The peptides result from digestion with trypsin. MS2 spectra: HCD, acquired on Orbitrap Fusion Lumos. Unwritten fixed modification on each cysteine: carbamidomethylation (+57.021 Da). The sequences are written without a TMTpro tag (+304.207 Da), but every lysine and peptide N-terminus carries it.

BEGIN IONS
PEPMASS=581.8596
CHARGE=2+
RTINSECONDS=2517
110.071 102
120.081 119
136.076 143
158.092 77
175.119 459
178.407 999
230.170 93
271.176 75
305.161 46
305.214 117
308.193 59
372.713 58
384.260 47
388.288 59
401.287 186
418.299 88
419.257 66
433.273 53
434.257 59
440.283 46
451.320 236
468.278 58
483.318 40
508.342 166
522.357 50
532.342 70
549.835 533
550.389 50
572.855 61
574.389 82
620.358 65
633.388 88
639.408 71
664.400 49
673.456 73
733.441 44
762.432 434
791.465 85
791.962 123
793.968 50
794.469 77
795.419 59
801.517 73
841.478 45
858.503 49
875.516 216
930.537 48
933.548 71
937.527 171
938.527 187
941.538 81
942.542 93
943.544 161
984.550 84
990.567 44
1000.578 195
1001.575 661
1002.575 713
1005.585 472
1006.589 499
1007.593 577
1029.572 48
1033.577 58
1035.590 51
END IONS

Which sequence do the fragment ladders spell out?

The precursor ion at m/z 581.8596 carries charge 2+, so its neutral mass is 1161.705 Da.

With a proton (1.007) as the starting point, the b ladder from the N-terminus reads:
b1 419.257: +418.250 = N with the terminal +304.21
b2 532.342: +113.085 = L/I
b3 633.388: +101.046 = T
b4 762.432: +129.044 = E
b5 875.516: +113.084 = L/I
Gap between the last b ion and the whole peptide (MH+, less water): 269.19 = a gap consistent with L/I + R

Partial sequence: NLTEL<gap 269.19>. Leu and Ile weigh the same, so both are written L.

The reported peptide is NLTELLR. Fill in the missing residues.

- LR: calculated 269.185, observed 269.19
Its calculated mass is 1161.704 Da, and the precursor gives 1161.705.

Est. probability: 90%
Annotation: y1 at 175.119, b4 at 762.432, b5 at 875.516, y3 at 401.287, cleaved tag at 305.214, b3 at 633.388, y1-NH3 at 158.092, y2-NH3 at 271.176, b2 at 532.342, b1 at 419.257, prec-H2O²⁺ at 572.855, y3-NH3 at 384.260